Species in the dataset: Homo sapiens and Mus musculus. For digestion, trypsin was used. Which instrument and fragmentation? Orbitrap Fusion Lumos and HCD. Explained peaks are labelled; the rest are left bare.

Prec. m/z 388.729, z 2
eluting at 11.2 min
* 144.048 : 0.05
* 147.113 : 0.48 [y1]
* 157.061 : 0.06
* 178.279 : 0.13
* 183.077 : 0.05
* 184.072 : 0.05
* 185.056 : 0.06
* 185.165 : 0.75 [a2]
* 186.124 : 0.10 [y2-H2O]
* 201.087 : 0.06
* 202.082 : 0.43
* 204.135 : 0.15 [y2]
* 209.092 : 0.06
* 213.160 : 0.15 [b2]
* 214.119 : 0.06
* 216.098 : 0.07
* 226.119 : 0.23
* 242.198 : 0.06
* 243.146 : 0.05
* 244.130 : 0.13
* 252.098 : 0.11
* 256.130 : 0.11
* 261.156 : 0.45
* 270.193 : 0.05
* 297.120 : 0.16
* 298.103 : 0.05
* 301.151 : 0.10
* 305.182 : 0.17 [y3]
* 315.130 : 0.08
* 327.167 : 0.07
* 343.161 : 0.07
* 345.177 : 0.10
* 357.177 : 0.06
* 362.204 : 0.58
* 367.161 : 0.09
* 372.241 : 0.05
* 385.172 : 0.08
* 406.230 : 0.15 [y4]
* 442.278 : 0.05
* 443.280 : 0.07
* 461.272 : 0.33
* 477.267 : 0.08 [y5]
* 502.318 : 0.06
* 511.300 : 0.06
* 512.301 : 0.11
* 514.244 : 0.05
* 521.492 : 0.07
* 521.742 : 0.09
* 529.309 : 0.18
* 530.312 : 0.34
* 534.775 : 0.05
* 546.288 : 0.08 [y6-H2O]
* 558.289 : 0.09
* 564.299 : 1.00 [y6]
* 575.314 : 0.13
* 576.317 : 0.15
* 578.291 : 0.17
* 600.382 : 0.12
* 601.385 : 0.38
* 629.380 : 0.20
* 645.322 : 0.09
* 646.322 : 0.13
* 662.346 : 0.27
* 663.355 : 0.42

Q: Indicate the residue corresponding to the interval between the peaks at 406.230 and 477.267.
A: A residue mass of 71.037, that of alanine (A), matches the observed gap of 71.037.

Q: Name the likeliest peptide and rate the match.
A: {"LVSATTGK": "secure, 99%"}

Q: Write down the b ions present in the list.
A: b2.

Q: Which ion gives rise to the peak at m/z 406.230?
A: The signal at m/z 406.230 is annotated y4: the last 4 residues (TTGK), charge 1+.

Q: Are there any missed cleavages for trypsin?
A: No, none.